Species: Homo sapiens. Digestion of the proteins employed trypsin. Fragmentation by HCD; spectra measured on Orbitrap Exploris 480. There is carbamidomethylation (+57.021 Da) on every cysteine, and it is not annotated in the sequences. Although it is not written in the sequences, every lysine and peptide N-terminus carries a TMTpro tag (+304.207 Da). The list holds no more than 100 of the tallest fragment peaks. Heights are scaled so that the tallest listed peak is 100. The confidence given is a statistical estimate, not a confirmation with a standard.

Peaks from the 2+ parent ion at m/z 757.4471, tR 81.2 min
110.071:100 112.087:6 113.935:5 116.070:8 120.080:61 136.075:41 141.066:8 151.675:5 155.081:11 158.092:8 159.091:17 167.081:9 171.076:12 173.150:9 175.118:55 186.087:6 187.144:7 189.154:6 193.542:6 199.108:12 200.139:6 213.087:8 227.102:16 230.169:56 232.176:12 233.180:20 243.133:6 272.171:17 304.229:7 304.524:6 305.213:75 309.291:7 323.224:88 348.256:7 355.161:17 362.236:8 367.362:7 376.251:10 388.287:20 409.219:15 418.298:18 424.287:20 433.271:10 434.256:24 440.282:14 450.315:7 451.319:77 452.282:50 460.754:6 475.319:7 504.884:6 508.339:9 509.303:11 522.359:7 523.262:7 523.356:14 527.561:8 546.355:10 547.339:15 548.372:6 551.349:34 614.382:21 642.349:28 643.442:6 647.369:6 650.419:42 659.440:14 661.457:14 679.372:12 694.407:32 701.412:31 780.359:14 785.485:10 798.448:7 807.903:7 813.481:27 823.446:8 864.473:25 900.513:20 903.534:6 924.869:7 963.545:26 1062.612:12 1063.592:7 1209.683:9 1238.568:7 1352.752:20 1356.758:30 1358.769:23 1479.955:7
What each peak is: y1 451.319; y2 614.382; y3 701.412; y4 864.473; y5 963.545; y6 1062.612; b1 452.282; b2 551.349; b3 650.419; b4 813.481; b5 900.513; a1 424.287; a2 523.356; a4 785.485; F immonium 120.080; Y immonium 136.075; tag ion 305.213
Top hit: FVVYSYK
ID confidence: high
Modified residues: only the fixed ones | Formula: C62[13C]14H114N10[15N]4O17 | Monoisotopic mass: 1512.8837 Da | Matched intensity: 36% | Backbone bonds with an ion: 6 of 6 | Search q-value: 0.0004 | Source protein: Glia maturation factor gamma (GMFG, O60234) | Taxon: Homo sapiens | Precursor neutral mass: 1512.880 Da | Residues the ladder does not order: none